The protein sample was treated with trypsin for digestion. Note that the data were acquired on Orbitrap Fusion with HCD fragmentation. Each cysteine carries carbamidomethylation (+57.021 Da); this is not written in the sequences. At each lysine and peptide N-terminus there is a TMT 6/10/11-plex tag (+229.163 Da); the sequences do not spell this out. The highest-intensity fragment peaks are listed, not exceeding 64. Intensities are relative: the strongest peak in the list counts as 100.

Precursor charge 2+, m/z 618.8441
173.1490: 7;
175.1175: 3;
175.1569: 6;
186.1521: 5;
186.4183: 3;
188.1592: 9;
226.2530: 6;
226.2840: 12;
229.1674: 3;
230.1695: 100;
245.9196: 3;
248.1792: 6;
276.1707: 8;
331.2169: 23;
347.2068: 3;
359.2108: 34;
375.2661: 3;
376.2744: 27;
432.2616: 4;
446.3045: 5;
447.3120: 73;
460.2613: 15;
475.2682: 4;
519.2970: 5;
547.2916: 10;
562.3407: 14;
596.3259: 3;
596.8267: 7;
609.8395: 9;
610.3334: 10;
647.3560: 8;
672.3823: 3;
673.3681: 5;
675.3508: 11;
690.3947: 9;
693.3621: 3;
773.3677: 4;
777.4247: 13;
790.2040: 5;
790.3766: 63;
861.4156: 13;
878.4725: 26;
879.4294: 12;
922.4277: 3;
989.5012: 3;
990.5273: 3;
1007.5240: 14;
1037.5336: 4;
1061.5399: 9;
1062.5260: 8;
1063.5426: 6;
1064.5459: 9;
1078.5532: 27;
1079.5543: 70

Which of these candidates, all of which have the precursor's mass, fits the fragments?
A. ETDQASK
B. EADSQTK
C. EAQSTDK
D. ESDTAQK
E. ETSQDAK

(E)

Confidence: 0.99
Peak assignments: intact tag (230.1695); a1 (331.2169); b1 (359.2108); y1 (376.2744); a2 (432.2616); y2 (447.3120); b2 (460.2613); a3 (519.2970); b3 (547.2916); y3 (562.3407); prec-H2O++ (609.8395); prec-NH3++ (610.3334); a4 (647.3560); y4-H2O (672.3823); y4-NH3 (673.3681); b4 (675.3508); y4 (690.3947); y5 (777.4247); b5 (790.3766); b6 (861.4156); y6 (878.4725)